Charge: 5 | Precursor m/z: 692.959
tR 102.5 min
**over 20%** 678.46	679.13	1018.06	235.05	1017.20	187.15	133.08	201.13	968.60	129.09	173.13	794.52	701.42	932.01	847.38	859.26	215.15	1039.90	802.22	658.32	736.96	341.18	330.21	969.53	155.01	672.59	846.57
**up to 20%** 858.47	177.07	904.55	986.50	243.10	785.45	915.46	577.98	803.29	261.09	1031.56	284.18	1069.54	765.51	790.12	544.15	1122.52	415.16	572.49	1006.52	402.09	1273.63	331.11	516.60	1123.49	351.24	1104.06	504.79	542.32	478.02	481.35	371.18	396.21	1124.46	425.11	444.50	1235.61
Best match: TVSHFETLATIDIPGADTLDKLFEHGVTTFGK, probability 0.99
Monoisotopic mass: 3459.7562 Da
Bond coverage: 14 of 31
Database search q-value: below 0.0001
Order not fixed by the main ion series: T1-V2, S3-H4, F5-E6, T10-D12, G15-A16, D17-K21, F23-E24, H25-T29, F30-K32
Ion assignments: {"129.09": "y1-H2O", "173.13": "a2", "187.15": "y2-NH3", "201.13": "b2", "351.24": "y3", "425.11": "b4", "658.32": "b12^2", "678.46": "y19^3", "701.42": "b6", "802.22": "b7", "846.57": "y8", "904.55": "y16^2", "915.46": "b8", "968.60": "y18^2", "986.50": "b9", "1017.20": "y19^2", "1069.54": "b10-H2O", "1122.52": "y10", "1123.49": "y10+i", "1235.61": "y11", "1273.63": "y24^2"}

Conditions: Sample from Xenopus laevis. Sample details: material: egg extract; extract: biotinylated H3.3 N-terminal tail peptide pull-down, streptavidin beads. Digestion enzyme: trypsin. Peptides were fragmented with HCD and the spectra were recorded on Orbitrap Fusion. Fragment m/z values are accurate only to about 0.5.